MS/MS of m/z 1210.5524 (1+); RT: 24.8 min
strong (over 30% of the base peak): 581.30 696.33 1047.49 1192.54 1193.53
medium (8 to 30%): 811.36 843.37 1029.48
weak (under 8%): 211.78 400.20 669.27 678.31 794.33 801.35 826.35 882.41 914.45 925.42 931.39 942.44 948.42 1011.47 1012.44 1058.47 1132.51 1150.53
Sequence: YVHDDGRVSY
Posterior probability: 0.99
Modifications: none; Elemental formula: C53H75N15O18; Calculated mass: 1209.5415 Da; Precursor mass error: +3.0 ppm; Explained intensity: 95%; Source protein: Glia maturation factor gamma (GMFG, O60234); Protein's organism: Homo sapiens; Residues whose order the peaks leave open: G6-R7
Peak identities: y5 (581.30), y6 (696.33), prec-NH3 (1193.53), y9 (1047.49), prec-H2O (1192.54), b7 (843.37), b9 (1029.48), y7 (811.36), b8 (942.44), b8-NH3 (925.42), b7-NH3 (826.35), y8 (948.42), b9-NH3 (1012.44), y8-NH3 (931.39), b9-H2O (1011.47), a8 (914.45), b3 (400.20), y7-NH3 (794.33)

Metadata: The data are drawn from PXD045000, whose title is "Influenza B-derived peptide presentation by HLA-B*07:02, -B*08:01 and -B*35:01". Species sampled: Homo sapiens. Sample conditions: strain: C1R.B*35:01; material: B-lymphoblastoid cells; genotype: transfected with HLA-B*35:01; treatment: uninfected; extract: HLA class I peptides immunopurified with W6/32 antibody; fraction: pool 9. These are peptides measured without any protease digest. The instrument used was Q Exactive.